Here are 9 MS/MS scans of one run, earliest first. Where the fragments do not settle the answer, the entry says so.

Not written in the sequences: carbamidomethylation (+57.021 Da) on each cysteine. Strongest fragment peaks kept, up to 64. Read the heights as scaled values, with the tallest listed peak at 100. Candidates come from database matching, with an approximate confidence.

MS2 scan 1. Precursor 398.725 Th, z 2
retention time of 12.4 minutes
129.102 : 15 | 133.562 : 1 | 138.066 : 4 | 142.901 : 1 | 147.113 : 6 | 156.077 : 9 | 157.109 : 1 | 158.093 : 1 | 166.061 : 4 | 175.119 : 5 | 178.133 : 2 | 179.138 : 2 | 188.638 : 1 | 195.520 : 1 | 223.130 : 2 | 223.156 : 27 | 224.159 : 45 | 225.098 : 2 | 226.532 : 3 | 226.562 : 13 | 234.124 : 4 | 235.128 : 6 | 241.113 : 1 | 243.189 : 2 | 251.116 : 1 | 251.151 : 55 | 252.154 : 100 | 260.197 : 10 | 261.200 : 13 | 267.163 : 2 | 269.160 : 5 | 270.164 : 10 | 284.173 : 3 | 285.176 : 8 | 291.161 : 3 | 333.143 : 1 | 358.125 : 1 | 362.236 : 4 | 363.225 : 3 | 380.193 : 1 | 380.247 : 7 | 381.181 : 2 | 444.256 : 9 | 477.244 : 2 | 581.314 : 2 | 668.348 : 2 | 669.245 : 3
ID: KSHPATR, probability 70%; alternatively none of these, probability 30%
Measured neutral mass: 795.435 Da
Matched peaks: {"175.119": "y1+", "444.256": "y4+", "581.314": "y5+", "291.161": "y5++", "668.348": "y6+", "157.109": "y1-H2O+", "158.093": "y1-NH3+"}

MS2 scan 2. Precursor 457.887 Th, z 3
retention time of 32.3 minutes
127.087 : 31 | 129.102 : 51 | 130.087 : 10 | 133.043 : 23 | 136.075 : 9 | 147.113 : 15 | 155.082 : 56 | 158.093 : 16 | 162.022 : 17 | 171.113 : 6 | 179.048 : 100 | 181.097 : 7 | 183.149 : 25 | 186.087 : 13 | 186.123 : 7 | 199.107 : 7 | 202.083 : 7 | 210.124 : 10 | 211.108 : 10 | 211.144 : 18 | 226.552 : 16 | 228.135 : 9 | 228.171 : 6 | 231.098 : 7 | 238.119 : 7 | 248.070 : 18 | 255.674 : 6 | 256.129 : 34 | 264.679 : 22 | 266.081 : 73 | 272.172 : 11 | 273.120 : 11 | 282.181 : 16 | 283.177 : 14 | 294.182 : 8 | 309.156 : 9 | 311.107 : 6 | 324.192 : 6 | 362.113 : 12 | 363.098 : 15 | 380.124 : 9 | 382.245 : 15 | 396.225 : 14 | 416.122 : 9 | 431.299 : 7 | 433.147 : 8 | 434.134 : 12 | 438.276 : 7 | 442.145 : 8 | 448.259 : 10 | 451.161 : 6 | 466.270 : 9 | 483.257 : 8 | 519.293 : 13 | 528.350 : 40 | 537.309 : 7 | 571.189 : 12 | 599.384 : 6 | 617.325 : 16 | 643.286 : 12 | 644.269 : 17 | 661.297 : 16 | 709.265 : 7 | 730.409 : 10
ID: M(+15.99)YMEMAAPGKVK, probability 70%; alternatively MYM(+15.99)EMAAPGKVK, probability 15%
Measured neutral mass: 1370.639 Da
Matched peaks under the best match: {"147.113": "y1+", "431.299": "y4+", "528.350": "y5+", "264.679": "y5++", "599.384": "y6+", "311.107": "b2+", "442.145": "b3+", "571.189": "b4+", "129.102": "y1-H2O+", "130.087": "y1-NH3+", "228.171": "y2-H2O+", "709.265": "b6-CH4SO+", "136.075": "Imm-Y"}

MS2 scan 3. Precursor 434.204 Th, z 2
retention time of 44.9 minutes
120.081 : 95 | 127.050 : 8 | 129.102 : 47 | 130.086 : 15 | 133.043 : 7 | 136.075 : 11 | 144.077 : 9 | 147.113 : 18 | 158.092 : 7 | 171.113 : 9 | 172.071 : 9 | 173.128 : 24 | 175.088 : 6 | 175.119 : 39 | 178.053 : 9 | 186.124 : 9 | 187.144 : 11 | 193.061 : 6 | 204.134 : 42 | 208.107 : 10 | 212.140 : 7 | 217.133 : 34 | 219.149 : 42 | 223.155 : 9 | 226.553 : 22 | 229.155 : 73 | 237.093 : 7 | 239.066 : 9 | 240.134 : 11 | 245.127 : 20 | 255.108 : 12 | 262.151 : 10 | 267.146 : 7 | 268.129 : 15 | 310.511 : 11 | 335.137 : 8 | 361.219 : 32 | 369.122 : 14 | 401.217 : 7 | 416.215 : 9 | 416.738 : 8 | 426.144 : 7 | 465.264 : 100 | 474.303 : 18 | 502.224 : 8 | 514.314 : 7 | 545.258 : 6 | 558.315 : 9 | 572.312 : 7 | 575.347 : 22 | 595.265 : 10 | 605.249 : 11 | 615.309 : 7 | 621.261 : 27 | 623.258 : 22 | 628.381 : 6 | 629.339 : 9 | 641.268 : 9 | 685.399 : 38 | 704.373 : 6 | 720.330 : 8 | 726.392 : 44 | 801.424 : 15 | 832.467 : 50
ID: not identified
Measured neutral mass: 866.393 Da

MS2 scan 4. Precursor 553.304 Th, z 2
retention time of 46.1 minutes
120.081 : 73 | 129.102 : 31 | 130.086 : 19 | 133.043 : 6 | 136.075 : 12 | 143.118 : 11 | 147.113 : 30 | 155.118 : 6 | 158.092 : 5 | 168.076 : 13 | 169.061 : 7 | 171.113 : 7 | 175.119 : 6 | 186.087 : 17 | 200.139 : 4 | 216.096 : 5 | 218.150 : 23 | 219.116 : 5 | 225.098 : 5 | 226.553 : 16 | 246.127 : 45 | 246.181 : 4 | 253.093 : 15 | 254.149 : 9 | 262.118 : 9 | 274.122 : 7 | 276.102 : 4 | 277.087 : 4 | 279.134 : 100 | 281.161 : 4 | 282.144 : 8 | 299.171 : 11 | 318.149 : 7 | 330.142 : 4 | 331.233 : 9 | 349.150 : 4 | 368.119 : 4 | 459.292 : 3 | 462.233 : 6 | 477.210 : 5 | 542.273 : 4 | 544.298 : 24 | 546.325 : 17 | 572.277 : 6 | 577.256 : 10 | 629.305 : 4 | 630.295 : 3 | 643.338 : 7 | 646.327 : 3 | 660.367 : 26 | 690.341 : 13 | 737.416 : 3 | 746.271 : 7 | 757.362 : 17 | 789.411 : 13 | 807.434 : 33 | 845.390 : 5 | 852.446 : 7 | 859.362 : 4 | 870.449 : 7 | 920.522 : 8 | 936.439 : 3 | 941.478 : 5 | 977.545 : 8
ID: QGIFNSQIAK, probability 99%
Monoisotopic mass: 1104.5928 Da
Protein match: D-ribose pyranase (rbsD, H9U9W7)
Residues: 4-13
Measured neutral mass: 1104.593 Da
Matched peaks: {"147.113": "y1+", "218.150": "y2+", "331.233": "y3+", "459.292": "y4+", "546.325": "y5+", "660.367": "y6+", "807.434": "y7+", "920.522": "y8+", "977.545": "y9+", "186.087": "b2+", "299.171": "b3+", "129.102": "y1-H2O+", "130.086": "y1-NH3+", "200.139": "y2-H2O+", "643.338": "y6-NH3+", "168.076": "b2-H2O+", "169.061": "b2-NH3+", "281.161": "b3-H2O+", "282.144": "b3-NH3+", "542.273": "b5-H2O+", "629.305": "b6-H2O+", "757.362": "b7-H2O+", "870.449": "b8-H2O+", "941.478": "b9-H2O+", "158.092": "a2+", "544.298": "precursor-H2O++", "143.118": "internal GI-CO", "171.113": "internal GI", "216.096": "internal SQ", "262.118": "internal FN", "330.142": "internal NSQ", "349.150": "internal FNS", "462.233": "internal IFNS", "477.210": "internal FNSQ", "120.081": "Imm-F"}

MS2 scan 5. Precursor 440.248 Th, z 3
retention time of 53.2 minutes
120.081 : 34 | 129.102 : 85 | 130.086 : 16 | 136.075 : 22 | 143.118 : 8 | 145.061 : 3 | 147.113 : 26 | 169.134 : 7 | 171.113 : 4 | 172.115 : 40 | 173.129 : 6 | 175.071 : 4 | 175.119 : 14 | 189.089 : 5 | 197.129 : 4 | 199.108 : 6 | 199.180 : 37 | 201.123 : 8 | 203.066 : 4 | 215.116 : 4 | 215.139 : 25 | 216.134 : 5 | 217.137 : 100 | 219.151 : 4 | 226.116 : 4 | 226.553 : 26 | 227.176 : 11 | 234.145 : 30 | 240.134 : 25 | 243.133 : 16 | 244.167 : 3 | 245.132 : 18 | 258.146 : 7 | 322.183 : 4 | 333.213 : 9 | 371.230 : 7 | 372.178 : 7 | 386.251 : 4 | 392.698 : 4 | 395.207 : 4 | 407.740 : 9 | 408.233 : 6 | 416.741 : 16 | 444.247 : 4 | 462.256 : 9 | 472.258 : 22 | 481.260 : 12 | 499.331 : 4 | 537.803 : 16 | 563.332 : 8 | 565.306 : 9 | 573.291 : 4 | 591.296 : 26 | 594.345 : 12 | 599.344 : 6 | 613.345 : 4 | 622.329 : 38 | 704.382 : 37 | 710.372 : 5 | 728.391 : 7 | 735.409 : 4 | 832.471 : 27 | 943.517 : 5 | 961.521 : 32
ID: MLIEKIEEVSK, probability 99%
Monoisotopic mass: 1317.7214 Da
Protein match: Methyl-accepting chemotaxis protein (Ferpe_0367, H9UAG4)
Residues: 575-585
Measured neutral mass: 1317.722 Da
Matched peaks: {"147.113": "y1+", "234.145": "y2+", "333.213": "y3+", "462.256": "y4+", "591.296": "y5+", "704.382": "y6+", "832.471": "y7+", "416.741": "y7++", "961.521": "y8+", "481.260": "y8++", "537.803": "y9++", "594.345": "y10++", "245.132": "b2+", "129.102": "y1-H2O+", "130.086": "y1-NH3+", "216.134": "y2-H2O+", "444.247": "y4-H2O+", "573.291": "y5-H2O+", "407.740": "y7-H2O++", "408.233": "y7-NH3++", "943.517": "y8-H2O+", "472.258": "y8-H2O++", "217.137": "a2+", "199.180": "internal LI-CO", "215.139": "internal IE-CO", "227.176": "internal LI", "240.134": "internal EK-H2O", "243.133": "internal IE", "258.146": "internal EK", "371.230": "internal IEK", "372.178": "internal IEE"}

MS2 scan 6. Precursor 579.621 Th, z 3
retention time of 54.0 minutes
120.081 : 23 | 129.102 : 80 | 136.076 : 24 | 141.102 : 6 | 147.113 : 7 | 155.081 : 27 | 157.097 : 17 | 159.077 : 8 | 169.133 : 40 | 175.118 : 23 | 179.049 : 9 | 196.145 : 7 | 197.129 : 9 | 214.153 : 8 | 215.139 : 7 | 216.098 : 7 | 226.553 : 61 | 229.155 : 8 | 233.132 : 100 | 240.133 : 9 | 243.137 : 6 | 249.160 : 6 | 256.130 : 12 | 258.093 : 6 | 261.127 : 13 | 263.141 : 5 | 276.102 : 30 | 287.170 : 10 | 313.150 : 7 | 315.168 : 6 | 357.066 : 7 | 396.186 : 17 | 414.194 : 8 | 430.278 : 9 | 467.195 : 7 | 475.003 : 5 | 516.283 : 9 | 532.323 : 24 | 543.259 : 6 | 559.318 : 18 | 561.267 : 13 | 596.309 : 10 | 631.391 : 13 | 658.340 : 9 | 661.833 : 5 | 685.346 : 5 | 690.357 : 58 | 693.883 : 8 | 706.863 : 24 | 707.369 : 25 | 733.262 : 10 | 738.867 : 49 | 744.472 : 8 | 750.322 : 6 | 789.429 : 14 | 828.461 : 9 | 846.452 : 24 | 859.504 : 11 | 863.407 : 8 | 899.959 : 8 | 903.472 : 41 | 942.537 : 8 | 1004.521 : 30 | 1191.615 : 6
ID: M(+15.99)IPGMGGAM(+15.99)DLVTGAKR, probability 99%
Monoisotopic mass: 1735.8419 Da
Protein match: 3-oxoacid CoA-transferase, B subunit (Ferpe_0537, H9UAY2)
Residues: 123-139
Measured neutral mass: 1735.841 Da
Matched peaks: {"175.118": "y1+", "532.323": "y5+", "631.391": "y6+", "744.472": "y7+", "859.504": "y8+", "1191.615": "y12+", "596.309": "y12++", "661.833": "y13++", "738.867": "y15++", "261.127": "b2+", "942.537": "y9-CH4SO+", "197.129": "b2-CH4SO+", "233.132": "a2+", "276.102": "internal GAM(+15.99)"}

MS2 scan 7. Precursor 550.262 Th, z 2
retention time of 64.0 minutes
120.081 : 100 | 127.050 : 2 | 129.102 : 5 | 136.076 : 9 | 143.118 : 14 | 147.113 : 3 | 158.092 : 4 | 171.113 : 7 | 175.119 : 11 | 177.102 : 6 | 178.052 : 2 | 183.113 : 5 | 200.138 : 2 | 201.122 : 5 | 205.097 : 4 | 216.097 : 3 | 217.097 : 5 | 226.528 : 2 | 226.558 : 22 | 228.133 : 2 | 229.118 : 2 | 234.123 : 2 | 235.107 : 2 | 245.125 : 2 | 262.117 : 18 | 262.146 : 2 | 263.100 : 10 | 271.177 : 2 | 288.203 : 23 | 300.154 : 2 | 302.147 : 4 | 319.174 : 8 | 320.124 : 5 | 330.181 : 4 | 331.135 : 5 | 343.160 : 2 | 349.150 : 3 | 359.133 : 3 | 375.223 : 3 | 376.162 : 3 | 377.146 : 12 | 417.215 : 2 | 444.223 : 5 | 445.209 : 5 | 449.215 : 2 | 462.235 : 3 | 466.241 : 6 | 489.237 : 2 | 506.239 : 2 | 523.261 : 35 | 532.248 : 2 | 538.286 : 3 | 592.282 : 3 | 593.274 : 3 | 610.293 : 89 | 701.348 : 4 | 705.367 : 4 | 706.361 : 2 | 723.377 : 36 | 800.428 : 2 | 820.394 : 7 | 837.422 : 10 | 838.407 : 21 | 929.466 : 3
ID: no confident match
Measured neutral mass: 1098.509 Da

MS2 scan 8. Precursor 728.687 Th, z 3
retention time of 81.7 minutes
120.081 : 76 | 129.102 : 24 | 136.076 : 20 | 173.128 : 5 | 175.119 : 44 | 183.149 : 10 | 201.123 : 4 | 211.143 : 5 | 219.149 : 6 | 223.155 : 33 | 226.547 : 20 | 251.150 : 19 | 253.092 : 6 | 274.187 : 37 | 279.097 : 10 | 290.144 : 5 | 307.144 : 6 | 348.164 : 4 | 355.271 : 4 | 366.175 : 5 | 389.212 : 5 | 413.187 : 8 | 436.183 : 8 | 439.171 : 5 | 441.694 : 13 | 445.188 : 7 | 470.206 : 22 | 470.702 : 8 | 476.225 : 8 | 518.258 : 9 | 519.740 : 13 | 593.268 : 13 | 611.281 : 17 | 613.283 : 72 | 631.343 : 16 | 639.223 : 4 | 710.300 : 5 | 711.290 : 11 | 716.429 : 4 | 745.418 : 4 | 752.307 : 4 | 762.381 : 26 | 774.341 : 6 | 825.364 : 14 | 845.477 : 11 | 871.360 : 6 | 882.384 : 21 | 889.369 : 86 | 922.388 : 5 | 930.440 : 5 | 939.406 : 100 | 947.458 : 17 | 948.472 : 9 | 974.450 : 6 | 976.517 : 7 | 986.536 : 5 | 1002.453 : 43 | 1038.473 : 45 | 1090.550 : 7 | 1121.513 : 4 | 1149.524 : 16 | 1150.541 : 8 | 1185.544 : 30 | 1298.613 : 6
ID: KLIFDVEMNM(+15.99)GQMLEDVR, probability 98%
Monoisotopic mass: 2183.0425 Da
Protein match: 2-oxoacid:ferredoxin oxidoreductase, alpha subunit (Ferpe_0349, H9UAE7)
Residues: 301-318
Measured neutral mass: 2183.039 Da
Matched peaks: {"175.119": "y1+", "274.187": "y2+", "389.212": "y3+", "518.258": "y4+", "631.343": "y5+", "762.381": "y6+", "947.458": "y8+", "355.271": "b3+", "716.429": "b6+", "845.477": "b7+", "976.517": "b8+", "1090.550": "b9+", "930.440": "y8-NH3+", "120.081": "Imm-F"}

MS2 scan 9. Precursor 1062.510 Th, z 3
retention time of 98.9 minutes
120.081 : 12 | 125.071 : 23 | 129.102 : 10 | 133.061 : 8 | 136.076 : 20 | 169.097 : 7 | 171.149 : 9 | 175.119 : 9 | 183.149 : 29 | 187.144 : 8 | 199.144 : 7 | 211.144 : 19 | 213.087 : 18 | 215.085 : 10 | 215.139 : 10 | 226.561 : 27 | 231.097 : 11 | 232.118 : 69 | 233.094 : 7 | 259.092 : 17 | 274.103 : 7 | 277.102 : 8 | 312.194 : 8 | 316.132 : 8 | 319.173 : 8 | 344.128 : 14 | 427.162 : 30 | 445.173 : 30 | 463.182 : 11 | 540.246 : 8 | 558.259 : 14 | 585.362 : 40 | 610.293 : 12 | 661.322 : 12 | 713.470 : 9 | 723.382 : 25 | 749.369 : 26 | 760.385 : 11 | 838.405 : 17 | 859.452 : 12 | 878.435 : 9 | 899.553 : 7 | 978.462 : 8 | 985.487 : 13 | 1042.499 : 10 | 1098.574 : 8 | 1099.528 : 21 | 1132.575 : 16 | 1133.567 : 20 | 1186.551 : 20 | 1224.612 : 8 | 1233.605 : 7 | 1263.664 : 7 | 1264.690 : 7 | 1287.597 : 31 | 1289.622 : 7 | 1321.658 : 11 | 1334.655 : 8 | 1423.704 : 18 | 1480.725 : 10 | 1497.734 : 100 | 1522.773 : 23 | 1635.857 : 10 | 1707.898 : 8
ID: ETMTIYYDTLM(+15.99)TAIVCSNYWKPIVEK, probability 90%
Monoisotopic mass: 3184.5171 Da
Protein match: ABC-type dipeptide transport system, periplasmic component (Ferpe_1462, H9UDD8)
Residues: 149-174
Measured neutral mass: 3184.508 Da
Matched peaks: {"585.362": "y5+", "1263.664": "y10+", "1423.704": "y11+", "1522.773": "y12+", "1635.857": "y13+", "231.097": "b2+", "463.182": "b4+", "129.102": "y1-H2O+", "1133.567": "y19-H2O++", "213.087": "b2-H2O+", "344.128": "b3-H2O+", "445.173": "b4-H2O+", "558.259": "b5-H2O+", "136.076": "Imm-Y"}

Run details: In terms of species, the sample is from Fervidobacterium pennivorans DSM 9078. The study asks which enzymes the thermophilic anaerobe Fervidobacterium pennivorans DSM 9078 uses to degrade chicken feather keratin. Cells were grown with feather or glucose as the sole carbon source, and both the cellular proteome and the exoproteome were analysed by label-free shotgun proteomics. Experimental condition: strain: DSM 9078; genome: CP003260. Digestion enzyme: trypsin. Acquisition was done on Orbitrap Exploris 480.